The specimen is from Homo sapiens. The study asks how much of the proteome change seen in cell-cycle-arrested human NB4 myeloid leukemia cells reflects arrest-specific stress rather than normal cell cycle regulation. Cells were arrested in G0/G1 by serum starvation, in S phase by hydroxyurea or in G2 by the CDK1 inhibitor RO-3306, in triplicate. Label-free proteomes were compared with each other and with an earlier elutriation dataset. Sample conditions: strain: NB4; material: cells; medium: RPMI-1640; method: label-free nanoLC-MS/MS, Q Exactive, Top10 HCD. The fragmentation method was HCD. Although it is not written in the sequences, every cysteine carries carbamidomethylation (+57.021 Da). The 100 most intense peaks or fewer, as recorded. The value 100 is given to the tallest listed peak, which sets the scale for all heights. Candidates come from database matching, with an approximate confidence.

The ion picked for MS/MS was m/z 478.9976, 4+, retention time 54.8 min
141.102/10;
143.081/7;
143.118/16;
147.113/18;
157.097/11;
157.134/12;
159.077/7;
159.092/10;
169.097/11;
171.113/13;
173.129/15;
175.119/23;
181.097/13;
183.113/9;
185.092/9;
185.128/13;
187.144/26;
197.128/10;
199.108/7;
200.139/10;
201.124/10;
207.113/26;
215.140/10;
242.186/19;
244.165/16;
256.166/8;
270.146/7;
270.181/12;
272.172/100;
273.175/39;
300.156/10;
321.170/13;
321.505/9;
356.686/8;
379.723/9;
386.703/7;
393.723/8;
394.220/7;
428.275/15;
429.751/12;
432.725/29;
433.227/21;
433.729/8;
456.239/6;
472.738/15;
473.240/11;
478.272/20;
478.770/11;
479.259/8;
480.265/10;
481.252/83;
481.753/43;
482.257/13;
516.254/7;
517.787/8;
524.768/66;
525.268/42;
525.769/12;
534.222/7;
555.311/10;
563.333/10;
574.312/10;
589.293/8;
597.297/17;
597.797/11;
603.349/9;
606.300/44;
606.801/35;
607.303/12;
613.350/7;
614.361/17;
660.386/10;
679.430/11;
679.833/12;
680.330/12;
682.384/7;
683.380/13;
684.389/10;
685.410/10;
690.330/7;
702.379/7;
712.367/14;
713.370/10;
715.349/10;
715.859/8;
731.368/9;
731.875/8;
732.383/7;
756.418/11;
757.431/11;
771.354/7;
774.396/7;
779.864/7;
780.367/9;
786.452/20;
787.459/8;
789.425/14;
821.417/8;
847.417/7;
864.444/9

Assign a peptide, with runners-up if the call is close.
#1 LAAVEAFYSPPSHDRPR (confidence 0.99)

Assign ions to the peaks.
int(AA) = 143.081 | int(AV-28) = 143.118 | int(SP-28) = 157.097 | a2 = 157.134 | int(AV) = 171.113 | y1 = 175.119 | int(SP) = 185.092 | b2 = 185.128 | b3 = 256.166 | y2 = 272.172 | y2 isotope = 273.175 | int(AVE) = 300.156 | y8^3 = 321.170 | y8^3 isotope = 321.505 | y3 = 428.275 | y7^2 = 432.725 | y7^2 isotope = 433.227 | y7^2 2nd isotope = 433.729 | y8-17^2 = 472.738 | y8-17^2 isotope = 473.240 | y8^2 = 481.252 | y8^2 isotope = 481.753 | y8^2 2nd isotope = 482.257 | y9-17^2 = 516.254 | y9^2 = 524.768 | y9^2 isotope = 525.268 | y9^2 2nd isotope = 525.769 | b6 = 555.311 | y10-18^2 = 597.297 | y10-18^2 isotope = 597.797 | y10^2 = 606.300 | y10^2 isotope = 606.801 | y10^2 2nd isotope = 607.303 | y11^2 = 679.833 | y11^2 isotope = 680.330 | int(PPSHDR) = 690.330 | b7 = 702.379 | y12^2 = 715.349 | y13-17^2 = 771.354 | y7-17 = 847.417 | y7 = 864.444